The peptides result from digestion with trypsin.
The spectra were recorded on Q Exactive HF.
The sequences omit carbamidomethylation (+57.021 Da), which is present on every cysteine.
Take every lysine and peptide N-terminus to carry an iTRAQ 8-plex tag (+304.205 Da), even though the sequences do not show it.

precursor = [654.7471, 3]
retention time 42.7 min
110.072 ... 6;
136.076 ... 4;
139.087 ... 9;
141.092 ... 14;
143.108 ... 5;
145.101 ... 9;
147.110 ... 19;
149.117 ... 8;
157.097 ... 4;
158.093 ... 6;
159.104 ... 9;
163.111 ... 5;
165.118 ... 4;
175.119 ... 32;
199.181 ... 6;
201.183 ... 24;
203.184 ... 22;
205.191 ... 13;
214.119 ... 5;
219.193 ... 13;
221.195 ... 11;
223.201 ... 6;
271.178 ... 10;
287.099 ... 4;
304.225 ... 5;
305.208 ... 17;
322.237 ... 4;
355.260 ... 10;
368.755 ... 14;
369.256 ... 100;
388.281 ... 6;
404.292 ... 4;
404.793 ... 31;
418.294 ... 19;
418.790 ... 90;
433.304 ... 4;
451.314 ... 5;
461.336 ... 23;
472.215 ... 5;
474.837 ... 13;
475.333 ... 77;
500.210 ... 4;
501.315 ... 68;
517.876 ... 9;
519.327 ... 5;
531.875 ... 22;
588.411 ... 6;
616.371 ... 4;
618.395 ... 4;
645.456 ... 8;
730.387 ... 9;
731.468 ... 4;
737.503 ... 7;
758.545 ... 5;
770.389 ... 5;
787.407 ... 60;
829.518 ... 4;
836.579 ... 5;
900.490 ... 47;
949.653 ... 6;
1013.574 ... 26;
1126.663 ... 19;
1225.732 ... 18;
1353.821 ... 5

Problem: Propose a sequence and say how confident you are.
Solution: KVLIIGGGDGGVLR, probability 99%

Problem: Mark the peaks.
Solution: 157.097 int. GV; 158.093 y1-NH3+; 175.119 y1+; 214.119 int. GGV; 271.178 y2-NH3+; 287.099 int. GGGD; 369.256 b1++; 418.790 b2++; 475.333 b3++; 501.315 y5+; 531.875 b4++; 588.411 b5++; 730.387 y8+; 731.468 b9++; 737.503 b1+; 770.389 y9-NH3+; 787.407 y9+; 829.518 b12-NH3++; 836.579 b2+; 900.490 y10+; 949.653 b3+; 1013.574 y11+; 1126.663 y12+; 1225.732 y13+

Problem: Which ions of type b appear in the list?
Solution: b1, b2, b3, b4, b5 and b9.

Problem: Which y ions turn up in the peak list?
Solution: y1, y5, y8, y9, y10, y11, y12 and y13.

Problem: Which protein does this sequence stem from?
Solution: PABS domain-containing protein (A0A8C2RXS1), residues 221 to 234; it is shared, with other genes numbering 1.